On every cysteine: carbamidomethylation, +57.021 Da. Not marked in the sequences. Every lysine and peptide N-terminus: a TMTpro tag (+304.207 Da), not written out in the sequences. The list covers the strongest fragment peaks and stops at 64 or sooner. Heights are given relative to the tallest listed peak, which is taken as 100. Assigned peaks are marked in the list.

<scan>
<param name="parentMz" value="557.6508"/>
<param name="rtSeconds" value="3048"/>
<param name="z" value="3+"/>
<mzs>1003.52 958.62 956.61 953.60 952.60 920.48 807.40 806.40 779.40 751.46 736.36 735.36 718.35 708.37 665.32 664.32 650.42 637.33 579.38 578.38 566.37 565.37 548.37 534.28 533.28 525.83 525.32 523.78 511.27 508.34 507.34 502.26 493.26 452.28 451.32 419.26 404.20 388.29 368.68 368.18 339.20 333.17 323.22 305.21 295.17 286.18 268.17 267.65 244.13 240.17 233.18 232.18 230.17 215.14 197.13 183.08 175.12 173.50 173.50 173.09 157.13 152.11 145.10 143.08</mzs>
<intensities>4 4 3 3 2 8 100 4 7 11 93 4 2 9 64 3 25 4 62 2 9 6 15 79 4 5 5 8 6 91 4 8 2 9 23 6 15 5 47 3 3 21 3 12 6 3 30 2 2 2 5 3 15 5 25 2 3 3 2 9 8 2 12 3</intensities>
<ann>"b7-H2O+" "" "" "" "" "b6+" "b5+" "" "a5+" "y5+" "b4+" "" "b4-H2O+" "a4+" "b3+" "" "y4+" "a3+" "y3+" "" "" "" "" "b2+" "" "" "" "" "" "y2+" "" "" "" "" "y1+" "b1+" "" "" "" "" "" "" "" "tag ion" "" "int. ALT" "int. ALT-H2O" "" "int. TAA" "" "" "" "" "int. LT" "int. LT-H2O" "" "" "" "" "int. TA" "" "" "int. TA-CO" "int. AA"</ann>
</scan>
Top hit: NDMAALTAAGK (prob. 99%)
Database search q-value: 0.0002
Order not fixed by the main ion series: none

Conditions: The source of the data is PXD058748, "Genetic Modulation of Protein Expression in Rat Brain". Sample: Rattus norvegicus. Brain proteomes of two parental rat strains and 29 HXB/BXH recombinant inbred strains were profiled by TMT-based proteomics to map genetic regulation of protein expression. Runs are fractions of pooled TMT-labelled samples, so individual strains are mixed within each run. Conditions of this sample: material: whole brain. Proteolytic enzyme: trypsin. Which instrument and fragmentation? Orbitrap Fusion and HCD.